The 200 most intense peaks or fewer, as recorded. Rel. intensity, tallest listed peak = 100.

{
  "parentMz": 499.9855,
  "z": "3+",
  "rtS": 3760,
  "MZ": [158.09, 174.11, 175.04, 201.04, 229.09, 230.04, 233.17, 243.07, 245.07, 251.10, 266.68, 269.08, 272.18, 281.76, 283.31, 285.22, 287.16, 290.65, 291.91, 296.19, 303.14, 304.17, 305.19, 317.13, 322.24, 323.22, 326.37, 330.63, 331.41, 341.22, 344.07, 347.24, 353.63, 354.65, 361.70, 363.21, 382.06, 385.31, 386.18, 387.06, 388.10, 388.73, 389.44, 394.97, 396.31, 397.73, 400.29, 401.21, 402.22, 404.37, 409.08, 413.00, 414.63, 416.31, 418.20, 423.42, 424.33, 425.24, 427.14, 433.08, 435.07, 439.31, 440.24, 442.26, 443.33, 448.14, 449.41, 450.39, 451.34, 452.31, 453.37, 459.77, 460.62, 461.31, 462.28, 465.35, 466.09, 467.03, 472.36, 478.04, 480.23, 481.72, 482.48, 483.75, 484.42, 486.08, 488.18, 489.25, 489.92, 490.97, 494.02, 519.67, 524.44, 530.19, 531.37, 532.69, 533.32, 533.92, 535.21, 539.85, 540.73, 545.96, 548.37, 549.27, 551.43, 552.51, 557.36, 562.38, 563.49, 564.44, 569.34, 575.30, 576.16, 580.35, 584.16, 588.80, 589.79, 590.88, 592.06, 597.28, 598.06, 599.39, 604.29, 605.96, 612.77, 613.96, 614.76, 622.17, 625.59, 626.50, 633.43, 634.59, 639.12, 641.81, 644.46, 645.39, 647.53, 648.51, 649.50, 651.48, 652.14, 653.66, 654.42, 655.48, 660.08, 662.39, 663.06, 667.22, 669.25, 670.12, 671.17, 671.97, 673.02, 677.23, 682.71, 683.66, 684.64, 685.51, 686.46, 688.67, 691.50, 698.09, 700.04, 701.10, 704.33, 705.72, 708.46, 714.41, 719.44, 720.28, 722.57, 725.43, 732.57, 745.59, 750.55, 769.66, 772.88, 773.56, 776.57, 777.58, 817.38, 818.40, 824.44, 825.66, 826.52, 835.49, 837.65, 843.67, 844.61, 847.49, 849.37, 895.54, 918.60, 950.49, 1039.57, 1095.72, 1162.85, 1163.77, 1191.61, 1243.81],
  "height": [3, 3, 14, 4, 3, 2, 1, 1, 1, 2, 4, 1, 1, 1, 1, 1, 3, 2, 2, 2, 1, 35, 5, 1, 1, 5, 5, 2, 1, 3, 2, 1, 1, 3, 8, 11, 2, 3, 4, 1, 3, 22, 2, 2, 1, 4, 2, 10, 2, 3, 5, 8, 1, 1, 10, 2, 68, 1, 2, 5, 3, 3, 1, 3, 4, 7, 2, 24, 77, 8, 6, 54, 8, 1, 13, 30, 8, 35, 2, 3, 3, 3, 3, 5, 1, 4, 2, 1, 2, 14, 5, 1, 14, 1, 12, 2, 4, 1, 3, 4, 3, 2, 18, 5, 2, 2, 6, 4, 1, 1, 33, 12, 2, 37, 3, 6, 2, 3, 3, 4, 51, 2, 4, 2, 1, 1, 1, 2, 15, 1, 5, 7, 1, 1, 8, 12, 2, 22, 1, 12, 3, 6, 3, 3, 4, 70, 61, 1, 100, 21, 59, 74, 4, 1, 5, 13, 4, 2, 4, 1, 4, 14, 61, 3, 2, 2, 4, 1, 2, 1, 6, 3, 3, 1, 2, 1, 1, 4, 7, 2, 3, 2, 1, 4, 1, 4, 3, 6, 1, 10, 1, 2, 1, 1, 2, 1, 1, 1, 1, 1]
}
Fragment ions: 175.04 [y1 +R], 385.31 [y3 +PI], 569.34 [y5 +PS], 725.43 [y6 +R], 363.21 [y6^2+], 418.20 [b1 +[TMTpro]-L], 531.37 [b2 +L], 644.46 [b3 +L], 773.56 [b4 +E], 465.35 [b5^2+ +R], 662.39 [b9^2+], 548.37 [b7-H2O^2+]
Interpretation: [TMTpro]-LLLERPSPIR (80%)
Observed mass: 1496.935 Da

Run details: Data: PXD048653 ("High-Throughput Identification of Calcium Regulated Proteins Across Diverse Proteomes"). This one is from Homo sapiens. Sample conditions: strain: HEK293T; material: cell lysate, soluble fraction after heating; treatment: thermal gradient 42-62 °C (PISA); fraction: 2. Enzymatic digestion was performed using trypsin. MS2 spectra: CID, acquired on Orbitrap Eclipse. Fragment m/z values are accurate only to about 0.5.